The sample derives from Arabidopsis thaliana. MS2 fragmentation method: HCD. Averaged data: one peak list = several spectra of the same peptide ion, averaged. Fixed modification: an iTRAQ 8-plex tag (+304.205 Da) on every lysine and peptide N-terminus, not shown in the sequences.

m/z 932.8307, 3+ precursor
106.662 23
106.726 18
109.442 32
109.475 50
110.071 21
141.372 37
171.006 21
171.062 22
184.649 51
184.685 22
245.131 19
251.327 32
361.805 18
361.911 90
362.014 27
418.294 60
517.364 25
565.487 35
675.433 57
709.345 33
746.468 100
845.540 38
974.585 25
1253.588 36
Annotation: 746.468 (b5); 418.294 (b1); 675.433 (b4); 845.540 (b6); 1253.588 (y9); 709.345 (y5); 974.585 (b7); 517.364 (b2); 110.071 (immonium H); 245.131 (internal PF)
Top hit: LVSAAVEQLNTLPFYHSFWNR
Match probability: 90%
PTMs: only the fixed ones | Formula: C124[13C]7H194N33[15N]O34 | Calculated mass: 2795.4702 Da | From protein: Gamma-aminobutyrate transaminase POP2, mitochondrial (POP2, Q94CE5) | Protein positions: 108-128